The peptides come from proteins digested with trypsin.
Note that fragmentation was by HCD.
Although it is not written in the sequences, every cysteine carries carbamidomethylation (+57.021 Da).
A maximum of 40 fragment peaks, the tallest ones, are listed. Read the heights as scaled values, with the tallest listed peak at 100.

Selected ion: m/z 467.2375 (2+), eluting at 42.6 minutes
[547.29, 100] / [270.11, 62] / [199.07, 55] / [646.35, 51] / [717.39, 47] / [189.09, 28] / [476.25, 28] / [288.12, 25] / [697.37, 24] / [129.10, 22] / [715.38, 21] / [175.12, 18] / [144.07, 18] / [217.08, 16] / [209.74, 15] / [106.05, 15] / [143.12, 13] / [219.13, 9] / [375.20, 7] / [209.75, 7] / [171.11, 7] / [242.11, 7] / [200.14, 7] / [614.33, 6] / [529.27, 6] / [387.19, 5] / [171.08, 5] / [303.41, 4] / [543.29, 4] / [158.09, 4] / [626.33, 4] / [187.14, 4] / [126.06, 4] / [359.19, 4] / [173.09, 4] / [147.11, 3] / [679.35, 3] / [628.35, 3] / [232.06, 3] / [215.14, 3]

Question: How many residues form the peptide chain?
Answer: It has 9 residues.

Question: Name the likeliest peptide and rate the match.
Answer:
1. DTAVATAER (99%)

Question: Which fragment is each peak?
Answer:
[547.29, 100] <y(5)+> / [270.11, 62] <b(3)-H2O+> / [199.07, 55] <b(2)-H2O+> / [646.35, 51] <y(6)+> / [717.39, 47] <y(7)+> / [189.09, 28] <a(2)+> / [476.25, 28] <y(4)+> / [288.12, 25] <b(3)+> / [697.37, 24] <?> / [129.10, 22] <?> / [715.38, 21] <?> / [175.12, 18] <y(1)+> / [144.07, 18] <?> / [217.08, 16] <b(2)+> / [209.74, 15] <?> / [106.05, 15] <?> / [143.12, 13] <int AV-CO> / [219.13, 9] <?> / [375.20, 7] <y(3)+> / [209.75, 7] <?> / [171.11, 7] <int AV> / [242.11, 7] <?> / [200.14, 7] <?> / [614.33, 6] <?> / [529.27, 6] <y(5)-H2O+> / [387.19, 5] <b(4)+> / [171.08, 5] <?> / [303.41, 4] <?> / [543.29, 4] <?> / [158.09, 4] <y(1)-NH3+> / [626.33, 4] <?> / [187.14, 4] <?> / [126.06, 4] <?> / [359.19, 4] <a(4)+> / [173.09, 4] <int TA> / [147.11, 3] <?> / [679.35, 3] <?> / [628.35, 3] <y(6)-H2O+> / [232.06, 3] <?> / [215.14, 3] <?>

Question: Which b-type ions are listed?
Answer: b2, b3 and b4.

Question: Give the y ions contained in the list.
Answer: y1, y3, y4, y5, y6 and y7.

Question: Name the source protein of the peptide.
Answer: MICOS complex subunit Mic60 (Mitofilin, P91928), residues 282 to 290.

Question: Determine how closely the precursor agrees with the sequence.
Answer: The calculated m/z is 467.2354, so the error is +4.4 ppm.